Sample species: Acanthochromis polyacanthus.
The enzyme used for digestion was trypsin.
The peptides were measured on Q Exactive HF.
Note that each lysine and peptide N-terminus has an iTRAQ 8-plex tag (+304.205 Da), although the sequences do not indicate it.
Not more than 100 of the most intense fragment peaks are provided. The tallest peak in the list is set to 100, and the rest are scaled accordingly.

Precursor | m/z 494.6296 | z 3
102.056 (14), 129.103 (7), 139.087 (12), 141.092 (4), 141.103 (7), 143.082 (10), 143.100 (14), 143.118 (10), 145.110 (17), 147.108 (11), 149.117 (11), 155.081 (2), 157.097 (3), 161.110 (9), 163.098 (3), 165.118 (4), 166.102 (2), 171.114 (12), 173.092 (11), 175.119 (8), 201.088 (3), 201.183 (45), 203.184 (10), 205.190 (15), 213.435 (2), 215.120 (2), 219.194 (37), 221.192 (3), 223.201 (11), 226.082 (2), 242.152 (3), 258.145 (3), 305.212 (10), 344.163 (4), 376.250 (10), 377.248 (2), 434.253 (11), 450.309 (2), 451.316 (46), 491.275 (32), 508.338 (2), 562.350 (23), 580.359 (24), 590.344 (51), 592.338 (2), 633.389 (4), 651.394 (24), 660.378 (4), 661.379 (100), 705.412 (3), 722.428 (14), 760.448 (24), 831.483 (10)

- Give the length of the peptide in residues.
  Peptide length = 9 residues.

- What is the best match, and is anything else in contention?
  EGVAVAAEK
Certainty: 99%

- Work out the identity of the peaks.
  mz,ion
451.316,y1
580.359,y2
651.394,y3
722.428,y4
434.253,b1
491.275,b2
590.344,b3
661.379,b4
760.448,b5
831.483,b6
633.389,y3-H2O
705.412,y4-NH3
562.350,a3
129.103,internal GV-CO
143.082,internal AA
143.118,internal VA-CO
157.097,internal GV
171.114,internal VA
173.092,internal AE-CO
201.088,internal AE
102.056,immonium E
305.212,cleaved tag

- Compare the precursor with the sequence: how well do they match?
  The theoretical m/z is 494.6310, which gives an error of -2.8 ppm.

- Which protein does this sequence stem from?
  Beta-synuclein (A0A3Q1EPJ9), residues 66 to 74 (shared; other genes: 1).